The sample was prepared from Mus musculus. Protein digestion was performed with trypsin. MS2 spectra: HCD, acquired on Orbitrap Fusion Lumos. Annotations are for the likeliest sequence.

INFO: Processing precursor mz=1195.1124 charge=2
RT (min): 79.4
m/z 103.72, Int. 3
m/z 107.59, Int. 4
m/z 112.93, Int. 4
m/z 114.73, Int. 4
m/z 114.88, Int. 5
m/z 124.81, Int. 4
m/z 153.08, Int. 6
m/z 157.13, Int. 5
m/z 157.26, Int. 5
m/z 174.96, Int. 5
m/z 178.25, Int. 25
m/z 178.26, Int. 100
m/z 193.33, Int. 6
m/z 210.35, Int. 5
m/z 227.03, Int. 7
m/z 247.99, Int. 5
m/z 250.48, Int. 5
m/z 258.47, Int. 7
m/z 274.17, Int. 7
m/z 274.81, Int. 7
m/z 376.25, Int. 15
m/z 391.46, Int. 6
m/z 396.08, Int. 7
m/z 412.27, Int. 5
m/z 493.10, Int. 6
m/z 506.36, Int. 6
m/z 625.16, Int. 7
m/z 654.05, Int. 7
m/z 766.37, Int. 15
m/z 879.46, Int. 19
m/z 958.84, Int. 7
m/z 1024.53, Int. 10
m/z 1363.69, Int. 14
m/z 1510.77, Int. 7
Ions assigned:
ion	m/z
y10	1024.53
y13	1363.69
y14	1510.77
b1	376.25
b4	766.37
b5	879.46
Best candidate: [+304.2071]-ATC[+57.0215]ELFPNQSFLASGSSIR
Certainty: high
Could also be: none
PTMs: a TMTpro tag on the N-terminus and carbamidomethylation on C3 | Chemical formula: C98[13C]7H166N26[15N]2O33S | Monoisotopic mass: 2388.2068 Da | Explained intensity: 23% | Bonds covered: 5 of 18 | From protein: Septin-10 (Septin10, Q8C650) | Protein positions: 398-416 | Organism: Mus musculus | Order not fixed by the main ion series: T2-E4, P7-Q9, S10-R19